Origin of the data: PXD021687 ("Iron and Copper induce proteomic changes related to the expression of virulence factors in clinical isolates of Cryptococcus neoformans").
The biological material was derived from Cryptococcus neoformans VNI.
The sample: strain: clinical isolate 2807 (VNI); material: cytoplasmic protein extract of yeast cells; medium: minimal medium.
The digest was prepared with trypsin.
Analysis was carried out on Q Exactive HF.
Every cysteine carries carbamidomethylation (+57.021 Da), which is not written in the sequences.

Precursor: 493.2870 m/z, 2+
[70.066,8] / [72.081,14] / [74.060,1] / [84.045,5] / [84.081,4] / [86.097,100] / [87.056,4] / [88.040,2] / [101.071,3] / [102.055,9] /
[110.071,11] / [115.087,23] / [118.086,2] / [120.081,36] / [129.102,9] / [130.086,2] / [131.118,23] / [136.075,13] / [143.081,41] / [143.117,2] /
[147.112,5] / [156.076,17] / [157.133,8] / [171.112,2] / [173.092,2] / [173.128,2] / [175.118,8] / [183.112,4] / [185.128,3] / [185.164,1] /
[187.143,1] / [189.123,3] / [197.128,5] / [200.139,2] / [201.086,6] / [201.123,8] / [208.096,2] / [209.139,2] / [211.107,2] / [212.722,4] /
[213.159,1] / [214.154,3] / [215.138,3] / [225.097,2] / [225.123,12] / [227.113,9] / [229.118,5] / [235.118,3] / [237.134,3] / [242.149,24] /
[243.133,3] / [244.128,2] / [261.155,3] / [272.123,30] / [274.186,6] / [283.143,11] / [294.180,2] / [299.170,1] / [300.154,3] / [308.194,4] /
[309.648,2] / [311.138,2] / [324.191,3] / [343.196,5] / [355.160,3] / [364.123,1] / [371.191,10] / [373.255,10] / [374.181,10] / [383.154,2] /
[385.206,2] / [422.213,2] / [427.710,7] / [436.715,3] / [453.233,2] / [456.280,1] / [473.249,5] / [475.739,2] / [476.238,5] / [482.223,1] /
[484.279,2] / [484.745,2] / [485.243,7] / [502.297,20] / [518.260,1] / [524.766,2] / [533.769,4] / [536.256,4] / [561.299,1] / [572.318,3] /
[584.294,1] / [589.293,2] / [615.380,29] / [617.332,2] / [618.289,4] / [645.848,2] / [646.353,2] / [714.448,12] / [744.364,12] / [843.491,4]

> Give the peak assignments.
| m/z | ion |
|---|---|
| 175.118 | y1 +R |
| 274.186 | y2 +V |
| 373.255 | y3 +V |
| 502.297 | y4 +E |
| 615.380 | y5 +L |
| 308.194 | y5(2+) |
| 714.448 | y6 +V |
| 843.491 | y7 +E |
| 143.081 | b2 +AA |
| 272.123 | b3 +E |
| 371.191 | b4 +V |
| 484.279 | b5 +L |
| 115.087 | a2 |
| 244.128 | a3 |
| 343.196 | a4 |
| 456.280 | a5 |
| 173.092 | int(AE-28) |
| 185.164 | int(VL-28) |
| 201.086 | int(AE) |
| 201.123 | int(EV-28) |
| 211.107 | int(EV-18) |
| 213.159 | int(VL) |
| 215.138 | int(LE-28) |
| 225.123 | int(LE-18) |
| 229.118 | int(EV) |
| 243.133 | int(LE) |
| 300.154 | int(AEV) |
| 72.081 | immonium V |
| 84.045 | immonium E-18 |
| 86.097 | immonium L/I |
| 102.055 | immonium E |

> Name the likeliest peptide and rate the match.
1. AAEVLEVVR [firm]

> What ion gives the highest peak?
The annotation at m/z 86.097 is immonium L/I, which stands for the immonium ion of leucine or isoleucine.